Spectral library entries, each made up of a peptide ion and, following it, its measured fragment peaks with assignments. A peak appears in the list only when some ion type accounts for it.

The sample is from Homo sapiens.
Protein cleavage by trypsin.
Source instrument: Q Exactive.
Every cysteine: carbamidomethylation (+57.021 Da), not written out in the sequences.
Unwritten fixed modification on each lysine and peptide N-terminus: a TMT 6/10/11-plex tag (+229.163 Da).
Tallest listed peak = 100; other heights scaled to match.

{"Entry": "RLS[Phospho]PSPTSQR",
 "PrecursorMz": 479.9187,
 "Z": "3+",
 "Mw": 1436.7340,
 "Mz": [193.639, 284.692, 588.309, 175.119, 230.170, 772.393, 491.257, 447.258, 675.341, 386.271, 112.087, 167.081, 158.092, 390.208, 376.734, 333.216, 157.097, 570.299, 571.283, 482.328, 216.098, 199.107, 568.376, 171.112, 373.183, 250.181, 475.785, 416.717, 185.092, 181.096, 286.150, 754.384, 414.198, 294.658, 755.372, 474.230, 157.108, 657.330, 303.177, 752.461, 473.248],
 "I": [100, 90, 72, 60, 33, 31, 26, 22, 19, 19, 17, 15, 14, 12, 12, 12, 11, 11, 10, 10, 9, 9, 8, 7, 7, 7, 7, 7, 6, 6, 6, 6, 5, 5, 4, 4, 4, 4, 4, 4, 4],
 "assignment": ["b1²⁺", "b3-H3PO4²⁺", "y5", "y1", "whole tag", "y7", "y4", "parent-H3PO4³⁺", "y6", "b1", "R-NH3 immonium", "internal PS-H2O", "y1-NH3", "y3", "b5-H3PO4²⁺", "b4-H3PO4²⁺", "internal PS-CO", "y5-H2O", "y5-NH3", "b2-NH3", "internal SQ", "internal PT", "b3-H3PO4", "internal PT-CO", "y3-NH3", "b2²⁺", "b7-H3PO4²⁺", "b5-H2O²⁺", "internal PS", "internal PT-H2O", "y2-NH3", "y7-H2O", "internal PTSQ", "y5²⁺", "y7-NH3", "y4-NH3", "y1-H2O", "y6-H2O", "y2", "b5-H3PO4", "y4-H2O"]}
Match probability: 0.99

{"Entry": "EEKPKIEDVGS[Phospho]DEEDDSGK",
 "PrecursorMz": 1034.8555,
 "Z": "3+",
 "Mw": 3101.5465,
 "Mz": [230.170, 520.329, 829.492, 828.991, 635.354, 376.276, 845.509, 359.212, 488.255, 1348.608, 1008.465, 433.298, 817.519, 879.427, 331.218, 750.383, 771.479, 650.416, 1249.538, 924.559, 990.456, 460.259, 706.955, 618.332],
 "I": [100, 37, 31, 22, 17, 15, 12, 9, 8, 8, 7, 7, 7, 6, 6, 5, 5, 5, 4, 4, 4, 3, 3, 2],
 "assignment": ["whole tag", "y3", "b8²⁺ isotope", "b8²⁺", "y4", "y1", "b3", "b1", "b2", "y11-H3PO4", "y7", "y2", "a3", "y6", "a1", "y5", "b7²⁺", "b5²⁺", "y10-H3PO4", "b4-H2O", "y7-H2O", "a2", "b6²⁺", "y4-NH3"]}
Match probability: 0.99